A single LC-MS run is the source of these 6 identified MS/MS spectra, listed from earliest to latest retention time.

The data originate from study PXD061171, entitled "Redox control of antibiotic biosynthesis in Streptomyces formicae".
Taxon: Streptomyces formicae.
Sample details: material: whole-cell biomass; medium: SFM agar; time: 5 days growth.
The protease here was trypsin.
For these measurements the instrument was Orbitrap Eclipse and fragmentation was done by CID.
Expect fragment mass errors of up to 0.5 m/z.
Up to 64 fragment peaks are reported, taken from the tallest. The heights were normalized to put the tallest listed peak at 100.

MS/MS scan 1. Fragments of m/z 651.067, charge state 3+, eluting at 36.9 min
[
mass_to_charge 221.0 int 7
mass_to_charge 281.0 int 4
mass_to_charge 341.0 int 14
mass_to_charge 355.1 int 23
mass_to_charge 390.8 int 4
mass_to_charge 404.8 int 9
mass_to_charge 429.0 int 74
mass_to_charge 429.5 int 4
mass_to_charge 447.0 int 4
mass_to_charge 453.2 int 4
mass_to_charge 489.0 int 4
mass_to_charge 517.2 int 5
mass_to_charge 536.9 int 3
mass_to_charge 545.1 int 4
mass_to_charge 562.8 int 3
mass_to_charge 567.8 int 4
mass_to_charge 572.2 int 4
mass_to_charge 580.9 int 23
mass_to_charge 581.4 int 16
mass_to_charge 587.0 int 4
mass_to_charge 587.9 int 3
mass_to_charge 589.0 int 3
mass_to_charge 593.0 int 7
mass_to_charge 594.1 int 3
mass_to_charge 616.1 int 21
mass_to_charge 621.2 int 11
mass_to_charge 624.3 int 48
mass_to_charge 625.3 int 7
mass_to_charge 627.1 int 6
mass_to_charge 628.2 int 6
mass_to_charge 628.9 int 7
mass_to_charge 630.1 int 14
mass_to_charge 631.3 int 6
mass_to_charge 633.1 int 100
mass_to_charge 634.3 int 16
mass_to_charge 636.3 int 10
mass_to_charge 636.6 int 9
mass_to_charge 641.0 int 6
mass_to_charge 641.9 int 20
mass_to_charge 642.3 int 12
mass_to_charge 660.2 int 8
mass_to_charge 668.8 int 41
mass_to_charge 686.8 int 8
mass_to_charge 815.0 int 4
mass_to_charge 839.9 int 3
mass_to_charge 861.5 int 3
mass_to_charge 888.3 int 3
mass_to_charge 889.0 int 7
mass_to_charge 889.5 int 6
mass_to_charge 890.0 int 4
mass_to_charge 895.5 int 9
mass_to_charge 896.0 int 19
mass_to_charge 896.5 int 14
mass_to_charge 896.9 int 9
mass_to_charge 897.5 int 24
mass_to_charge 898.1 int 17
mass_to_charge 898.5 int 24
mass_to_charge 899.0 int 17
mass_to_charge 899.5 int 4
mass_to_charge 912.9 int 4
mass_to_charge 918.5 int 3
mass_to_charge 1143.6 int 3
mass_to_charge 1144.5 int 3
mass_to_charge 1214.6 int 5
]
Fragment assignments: [(341.0, "y6^2"), (404.8, "b2^2"), (581.4, "y5"), (636.3, "b6^2"), (889.0, "b11^2"), (918.5, "y8"), (1143.6, "y10"), (1214.6, "y11")]
Likeliest peptide: (+304.21)-K(+304.21)APQTHVAHVVR
Confidence: 90%
Not ruled out: none close
PTMs: a TMTpro tag on the N-terminus and a TMTpro tag on K1
Protein: Iron utilization protein (KY5_1423, A0A291Q3Y7)
Residues: 8-19
Taxon: Streptomyces formicae
Residues the ladder does not order: P3-Q4, T5-H6, A8-V11

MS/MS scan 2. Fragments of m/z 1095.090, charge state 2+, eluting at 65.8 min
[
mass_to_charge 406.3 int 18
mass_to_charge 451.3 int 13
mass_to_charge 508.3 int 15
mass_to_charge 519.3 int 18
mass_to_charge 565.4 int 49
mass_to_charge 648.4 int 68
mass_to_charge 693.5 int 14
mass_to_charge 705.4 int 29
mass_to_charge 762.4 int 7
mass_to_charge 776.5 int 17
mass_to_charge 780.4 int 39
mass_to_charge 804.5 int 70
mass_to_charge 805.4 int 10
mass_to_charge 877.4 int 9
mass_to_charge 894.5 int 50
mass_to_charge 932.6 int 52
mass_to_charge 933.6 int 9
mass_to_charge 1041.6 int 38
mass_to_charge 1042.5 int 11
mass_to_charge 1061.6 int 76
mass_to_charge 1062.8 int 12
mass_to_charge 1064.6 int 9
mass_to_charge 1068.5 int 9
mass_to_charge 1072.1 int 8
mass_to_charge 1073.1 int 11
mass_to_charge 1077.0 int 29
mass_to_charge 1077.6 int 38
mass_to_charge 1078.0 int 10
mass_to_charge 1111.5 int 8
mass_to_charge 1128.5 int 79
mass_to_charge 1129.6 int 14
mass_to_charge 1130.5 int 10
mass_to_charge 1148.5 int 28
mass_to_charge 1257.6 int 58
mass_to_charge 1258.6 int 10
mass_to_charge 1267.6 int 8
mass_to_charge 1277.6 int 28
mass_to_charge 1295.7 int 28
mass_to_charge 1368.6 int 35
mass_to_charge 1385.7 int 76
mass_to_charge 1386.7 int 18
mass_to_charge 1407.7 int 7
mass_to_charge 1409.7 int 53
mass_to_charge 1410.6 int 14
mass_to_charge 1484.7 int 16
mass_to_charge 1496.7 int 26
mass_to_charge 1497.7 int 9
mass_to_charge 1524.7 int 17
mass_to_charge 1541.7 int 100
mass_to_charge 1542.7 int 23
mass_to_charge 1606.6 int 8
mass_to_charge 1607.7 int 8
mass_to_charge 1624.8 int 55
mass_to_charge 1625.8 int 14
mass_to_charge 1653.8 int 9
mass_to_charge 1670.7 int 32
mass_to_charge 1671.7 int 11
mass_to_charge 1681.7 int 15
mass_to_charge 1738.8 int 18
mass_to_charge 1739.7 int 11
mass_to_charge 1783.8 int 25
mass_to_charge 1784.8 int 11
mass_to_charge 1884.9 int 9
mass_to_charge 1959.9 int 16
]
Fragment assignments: [(406.3, "b1"), (451.3, "y1"), (508.3, "y2"), (519.3, "b2"), (565.4, "y3"), (648.4, "b3"), (693.5, "y4 or y10^2"), (705.4, "b4"), (776.5, "a5"), (780.4, "y5"), (804.5, "b5"), (805.4, "b5+i"), (877.4, "y6-NH3"), (894.5, "y6"), (932.6, "b6"), (933.6, "b6+i"), (1041.6, "y7"), (1042.5, "y7+i"), (1061.6, "b7"), (1111.5, "y8-NH3"), (1128.5, "y8"), (1129.6, "y8+i"), (1148.5, "b8"), (1257.6, "y9"), (1258.6, "y9+i"), (1277.6, "b9-H2O"), (1295.7, "b9"), (1368.6, "y10-NH3"), (1385.7, "y10"), (1386.7, "y10+i"), (1409.7, "b10"), (1410.6, "b10+i"), (1484.7, "y11"), (1496.7, "b11"), (1497.7, "b11+i"), (1524.7, "y12-NH3"), (1541.7, "y12"), (1542.7, "y12+i"), (1606.6, "b12-H2O"), (1624.8, "b12"), (1625.8, "b12+i"), (1653.8, "y13-NH3"), (1670.7, "y13"), (1671.7, "y13+i"), (1681.7, "b13"), (1738.8, "b14"), (1739.7, "b14+i"), (1783.8, "y14"), (1784.8, "y14+i")]
Likeliest peptide: (+304.21)-TLEGVQESFNSQGGK(+304.21)
Confidence: 99%
Not ruled out: none close
PTMs: a TMTpro tag on the N-terminus and a TMTpro tag on K15
Protein: Catalase-peroxidase (katG, A0A291Q0V3)
Residues: 520-534
Taxon: Streptomyces formicae
Residues the ladder does not order: none

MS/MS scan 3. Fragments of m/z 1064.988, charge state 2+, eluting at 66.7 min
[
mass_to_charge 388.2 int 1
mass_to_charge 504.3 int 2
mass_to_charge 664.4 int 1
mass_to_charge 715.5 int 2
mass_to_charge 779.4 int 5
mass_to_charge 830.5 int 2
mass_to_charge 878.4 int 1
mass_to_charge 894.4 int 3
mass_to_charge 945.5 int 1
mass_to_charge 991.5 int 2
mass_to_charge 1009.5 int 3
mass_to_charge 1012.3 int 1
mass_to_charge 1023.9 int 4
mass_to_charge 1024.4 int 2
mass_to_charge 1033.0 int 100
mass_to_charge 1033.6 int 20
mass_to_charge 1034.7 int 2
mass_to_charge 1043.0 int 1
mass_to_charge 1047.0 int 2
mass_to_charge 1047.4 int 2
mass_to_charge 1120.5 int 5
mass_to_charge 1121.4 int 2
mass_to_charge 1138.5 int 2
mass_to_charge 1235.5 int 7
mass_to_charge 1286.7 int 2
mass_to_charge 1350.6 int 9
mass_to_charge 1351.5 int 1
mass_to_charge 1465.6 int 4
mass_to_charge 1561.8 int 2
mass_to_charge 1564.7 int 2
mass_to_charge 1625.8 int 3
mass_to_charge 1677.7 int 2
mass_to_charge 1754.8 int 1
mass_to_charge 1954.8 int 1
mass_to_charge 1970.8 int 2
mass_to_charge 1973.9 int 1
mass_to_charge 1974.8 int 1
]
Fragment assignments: [(504.3, "y4"), (664.4, "b3"), (894.4, "b5"), (1009.5, "b6"), (1138.5, "b7"), (1235.5, "y10"), (1350.6, "y11"), (1351.5, "y11+i"), (1465.6, "y12"), (1564.7, "y13"), (1625.8, "b11"), (1677.7, "y14"), (1754.8, "b12")]
Likeliest peptide: (+304.21)-M(+15.99)LVDDDELVC(+57.02)DEAER
Confidence: 99%
Not ruled out: none close
PTMs: a TMTpro tag on the N-terminus, oxidation on M1 and carbamidomethylation on C10
Protein: Polynucleotide kinase PNKP phosphatase domain-containing protein (KY5_7462, A0A291QKX8)
Residues: 146-160
Taxon: Streptomyces formicae
Residues the ladder does not order: L8-D11, A13-R15

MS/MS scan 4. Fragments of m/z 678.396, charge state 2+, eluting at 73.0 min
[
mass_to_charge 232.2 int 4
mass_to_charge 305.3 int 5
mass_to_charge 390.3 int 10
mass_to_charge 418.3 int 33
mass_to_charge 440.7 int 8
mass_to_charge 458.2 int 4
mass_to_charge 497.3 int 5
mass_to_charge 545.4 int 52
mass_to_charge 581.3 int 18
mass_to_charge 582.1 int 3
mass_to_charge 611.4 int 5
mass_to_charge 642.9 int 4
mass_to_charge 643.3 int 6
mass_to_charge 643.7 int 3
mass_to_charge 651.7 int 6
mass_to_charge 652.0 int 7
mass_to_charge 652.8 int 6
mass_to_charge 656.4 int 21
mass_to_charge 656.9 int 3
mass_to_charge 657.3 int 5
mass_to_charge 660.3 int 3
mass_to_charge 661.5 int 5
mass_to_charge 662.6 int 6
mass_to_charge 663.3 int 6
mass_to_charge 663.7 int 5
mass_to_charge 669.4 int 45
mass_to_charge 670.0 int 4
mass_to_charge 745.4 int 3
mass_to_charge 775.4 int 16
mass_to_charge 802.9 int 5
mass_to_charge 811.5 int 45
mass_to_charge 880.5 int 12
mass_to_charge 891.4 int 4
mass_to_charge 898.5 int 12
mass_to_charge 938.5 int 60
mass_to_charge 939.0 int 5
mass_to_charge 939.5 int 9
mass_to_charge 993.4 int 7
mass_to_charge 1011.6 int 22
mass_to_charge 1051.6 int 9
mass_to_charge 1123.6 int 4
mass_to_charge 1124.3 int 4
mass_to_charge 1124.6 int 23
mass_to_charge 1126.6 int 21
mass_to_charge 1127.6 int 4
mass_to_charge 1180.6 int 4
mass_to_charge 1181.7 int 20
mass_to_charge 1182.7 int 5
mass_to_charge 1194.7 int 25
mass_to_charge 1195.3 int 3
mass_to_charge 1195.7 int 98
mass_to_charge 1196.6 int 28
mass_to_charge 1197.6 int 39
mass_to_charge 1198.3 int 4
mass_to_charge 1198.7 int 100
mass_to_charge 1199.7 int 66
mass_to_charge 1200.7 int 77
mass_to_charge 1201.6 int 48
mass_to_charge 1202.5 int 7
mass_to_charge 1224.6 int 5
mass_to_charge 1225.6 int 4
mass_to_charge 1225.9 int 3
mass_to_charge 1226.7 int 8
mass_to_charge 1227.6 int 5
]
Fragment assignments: [(232.2, "y2"), (390.3, "a1"), (418.3, "b1"), (458.2, "y4"), (545.4, "y5"), (581.3, "b2"), (656.4, "y6-H2O"), (669.4, "parent-H2O^2"), (775.4, "y7"), (811.5, "b4"), (880.5, "b5-H2O"), (898.5, "b5"), (938.5, "y8"), (1011.6, "b6"), (1124.6, "b7"), (1181.7, "b8"), (1182.7, "b8+i")]
Likeliest peptide: (+304.21)-LYTESLIGR
Confidence: 99%
Not ruled out: none close
PTMs: a TMTpro tag on the N-terminus
Residues the ladder does not order: T3-E4

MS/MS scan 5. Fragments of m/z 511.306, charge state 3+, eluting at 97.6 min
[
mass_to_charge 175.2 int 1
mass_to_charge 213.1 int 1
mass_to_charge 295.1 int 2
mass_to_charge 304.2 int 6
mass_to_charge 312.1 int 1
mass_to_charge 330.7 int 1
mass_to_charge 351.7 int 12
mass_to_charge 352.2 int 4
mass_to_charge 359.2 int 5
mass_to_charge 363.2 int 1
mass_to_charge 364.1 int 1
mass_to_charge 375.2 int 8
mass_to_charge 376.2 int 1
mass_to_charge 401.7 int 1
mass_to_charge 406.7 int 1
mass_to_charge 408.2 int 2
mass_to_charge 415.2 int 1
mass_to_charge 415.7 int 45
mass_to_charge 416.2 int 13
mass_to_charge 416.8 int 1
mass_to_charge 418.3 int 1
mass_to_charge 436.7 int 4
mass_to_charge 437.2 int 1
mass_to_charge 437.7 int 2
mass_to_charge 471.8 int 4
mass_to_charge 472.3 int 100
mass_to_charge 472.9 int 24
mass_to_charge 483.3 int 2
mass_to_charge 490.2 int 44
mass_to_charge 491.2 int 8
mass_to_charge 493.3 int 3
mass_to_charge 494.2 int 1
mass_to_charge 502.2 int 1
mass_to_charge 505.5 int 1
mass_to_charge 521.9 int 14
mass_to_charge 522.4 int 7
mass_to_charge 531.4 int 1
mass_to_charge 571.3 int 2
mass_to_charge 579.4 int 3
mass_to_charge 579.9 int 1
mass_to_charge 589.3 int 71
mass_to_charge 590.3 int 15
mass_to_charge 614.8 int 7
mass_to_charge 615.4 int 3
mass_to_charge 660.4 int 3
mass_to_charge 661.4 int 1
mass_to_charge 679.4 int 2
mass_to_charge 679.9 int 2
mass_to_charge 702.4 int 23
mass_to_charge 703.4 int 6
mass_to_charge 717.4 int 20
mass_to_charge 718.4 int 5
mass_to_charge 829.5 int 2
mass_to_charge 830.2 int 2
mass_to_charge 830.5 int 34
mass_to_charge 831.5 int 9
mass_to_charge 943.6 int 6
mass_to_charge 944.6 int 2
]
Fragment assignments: [(304.2, "y2"), (351.7, "y6^2"), (359.2, "b4^2"), (375.2, "y3"), (376.2, "y3+i"), (408.2, "y7^2"), (415.7, "b5^2"), (436.7, "y8^2"), (472.3, "b6^2"), (490.2, "y4"), (491.2, "y4+i"), (521.9, "b7^2"), (579.4, "b8^2"), (589.3, "y5"), (590.3, "y5+i"), (614.8, "b9^2"), (660.4, "b3"), (661.4, "b3+i"), (702.4, "y6"), (703.4, "y6+i"), (717.4, "b4"), (718.4, "b4+i"), (830.5, "b5"), (831.5, "b5+i"), (943.6, "b6"), (944.6, "b6+i")]
Likeliest peptide: (+304.21)-ILEGLLVDAER
Confidence: 99%
Not ruled out: none close
PTMs: a TMTpro tag on the N-terminus
Protein: Pup--protein ligase (pafA, A0ABY3WNA6)
Residues: 85-95
Taxon: Streptomyces formicae
Residues the ladder does not order: I1-E3, E10-R11

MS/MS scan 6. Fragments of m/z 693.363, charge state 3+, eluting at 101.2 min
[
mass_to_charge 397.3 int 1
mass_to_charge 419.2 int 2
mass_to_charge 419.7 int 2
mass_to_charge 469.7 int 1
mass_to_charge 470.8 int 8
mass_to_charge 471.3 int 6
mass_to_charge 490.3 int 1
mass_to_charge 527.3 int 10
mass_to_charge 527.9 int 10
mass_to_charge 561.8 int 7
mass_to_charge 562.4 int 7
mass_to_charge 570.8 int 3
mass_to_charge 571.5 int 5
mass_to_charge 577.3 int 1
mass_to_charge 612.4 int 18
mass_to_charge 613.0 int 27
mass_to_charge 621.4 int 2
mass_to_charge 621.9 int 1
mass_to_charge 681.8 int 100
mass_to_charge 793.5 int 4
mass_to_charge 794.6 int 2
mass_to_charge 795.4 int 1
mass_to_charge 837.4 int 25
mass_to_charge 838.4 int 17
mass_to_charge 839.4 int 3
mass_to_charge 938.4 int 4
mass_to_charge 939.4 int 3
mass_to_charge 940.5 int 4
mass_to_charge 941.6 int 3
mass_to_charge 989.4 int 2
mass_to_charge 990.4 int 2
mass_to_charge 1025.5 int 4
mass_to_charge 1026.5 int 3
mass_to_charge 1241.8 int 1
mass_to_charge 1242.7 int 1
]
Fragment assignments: [(419.2, "y7^2"), (470.8, "b5^2"), (490.3, "y4"), (527.3, "b6^2"), (570.8, "b7^2"), (577.3, "y5"), (612.4, "b8-H2O^2"), (793.5, "b4"), (794.6, "b4+i"), (837.4, "y7"), (838.4, "y7+i"), (938.4, "y8"), (939.4, "y8+i"), (940.5, "b5"), (941.6, "b5+i"), (1025.5, "y9"), (1026.5, "y9+i"), (1241.8, "b8"), (1242.7, "b8+i")]
Likeliest peptide: (+304.21)-FVEIFLSTPYSGEER
Confidence: 90%
Not ruled out: none close
PTMs: a TMTpro tag on the N-terminus
Protein: Ribose-5-phosphate isomerase B (KY5_2756c, A0A291Q8M2)
Residues: 120-134
Taxon: Streptomyces formicae
Residues the ladder does not order: F1-I4, P9-Y10, G12-R15